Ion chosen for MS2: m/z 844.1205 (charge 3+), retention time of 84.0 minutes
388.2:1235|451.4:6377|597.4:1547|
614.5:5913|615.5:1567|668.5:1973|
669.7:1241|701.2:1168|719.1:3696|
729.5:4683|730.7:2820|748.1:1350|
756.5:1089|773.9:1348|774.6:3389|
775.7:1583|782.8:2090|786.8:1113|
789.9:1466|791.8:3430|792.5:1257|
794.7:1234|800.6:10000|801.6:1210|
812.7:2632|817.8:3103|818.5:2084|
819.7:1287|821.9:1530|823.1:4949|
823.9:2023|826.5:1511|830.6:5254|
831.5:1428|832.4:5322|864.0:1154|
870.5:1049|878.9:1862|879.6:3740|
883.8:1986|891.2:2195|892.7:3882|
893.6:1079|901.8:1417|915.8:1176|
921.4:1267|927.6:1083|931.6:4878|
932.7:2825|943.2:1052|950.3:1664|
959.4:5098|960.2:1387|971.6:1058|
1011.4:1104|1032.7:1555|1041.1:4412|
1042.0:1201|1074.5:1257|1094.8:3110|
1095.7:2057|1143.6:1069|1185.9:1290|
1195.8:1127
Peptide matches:
#1 EVIK(tmtpro)PYDWTYTTDYK(tmtpro) [99%]
Theoretical neutral mass: 2529.3288 Da; Precursor error: +4.3 ppm; From protein: TIP41-like protein (TIPRL, O75663); Precursor neutral mass: 2529.340 Da; Order not shown by the fragments: E1-K4, P5-W8
Ion assignments:
y1: 451.4
y2: 614.5
y3: 729.5
y4: 830.6
y5: 931.6
y6: 1094.8
y7: 1195.8
b4: 774.6
b8 2+: 668.5
b9 2+: 719.1
b10 2+: 800.6
b12 2+: 901.8
b13 2+: 959.4
b10-H2O 2+: 791.8
b12-H2O 2+: 892.7
b13-H2O 2+: 950.3
y2 isotope: 615.5
y3 isotope: 730.7
b4 isotope: 775.7
y4 isotope: 831.5
y5 isotope: 932.7
y6 isotope: 1095.7

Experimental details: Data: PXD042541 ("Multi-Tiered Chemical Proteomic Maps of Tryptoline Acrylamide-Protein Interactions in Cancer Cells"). The origin of the sample is Homo sapiens. Experimental condition: strain: Ramos; material: cells. Enzymatic digestion was performed using trypsin. Fragmentation used: CID. Fragment m/z values are accurate only to about 0.5.